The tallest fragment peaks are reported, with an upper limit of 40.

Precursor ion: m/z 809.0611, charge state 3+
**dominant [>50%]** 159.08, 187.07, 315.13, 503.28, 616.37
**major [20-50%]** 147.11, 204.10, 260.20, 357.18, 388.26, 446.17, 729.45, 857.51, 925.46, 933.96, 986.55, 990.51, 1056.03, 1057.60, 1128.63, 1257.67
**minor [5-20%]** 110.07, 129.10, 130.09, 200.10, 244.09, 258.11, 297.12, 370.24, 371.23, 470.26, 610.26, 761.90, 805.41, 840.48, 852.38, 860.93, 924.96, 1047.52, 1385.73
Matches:
* DAQMLEQSHQEAAEQIIDQLK	secure, 99%
Mods: none
Formula: C101H165N29O38S
Theoretical neutral mass: 2424.1591 Da
Cleavages seen: 18 of 20
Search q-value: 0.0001
Peak annotations: {"immonium H": 110.07, "y1-H2O": 129.10, "y1-NH3": 130.09, "y1": 147.11, "a2": 159.08, "b2": 187.07, "int AQ": 200.10, "int DQ": 244.09, "int EQ": 258.11, "y2": 260.20, "b3-H2O": 297.12, "b3": 315.13, "int IDQ": 357.18, "y3-H2O": 370.24, "y3-NH3": 371.23, "y3": 388.26, "b4": 446.17, "int QIID": 470.26, "y4": 503.28, "y5": 616.37, "y6": 729.45, "y13++": 761.90, "y14++": 805.41, "y7-NH3": 840.48, "y7": 857.51, "y15-NH3++": 860.93, "y16-H2O++": 924.96, "y16-NH3++": 925.46, "y16++": 933.96, "y8": 986.55, "y17++": 990.51, "y18-NH3++": 1047.52, "y18++": 1056.03, "y9": 1057.60, "y10": 1128.63, "y11": 1257.67, "y12": 1385.73}

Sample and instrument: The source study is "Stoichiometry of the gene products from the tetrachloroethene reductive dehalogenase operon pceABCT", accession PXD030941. Origin (species): Dehalobacter restrictus. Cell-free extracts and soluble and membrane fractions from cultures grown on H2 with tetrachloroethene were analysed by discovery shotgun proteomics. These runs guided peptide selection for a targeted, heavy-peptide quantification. Peptides were produced with trypsin as the protease. Instrument: Orbitrap Exploris 480, HCD.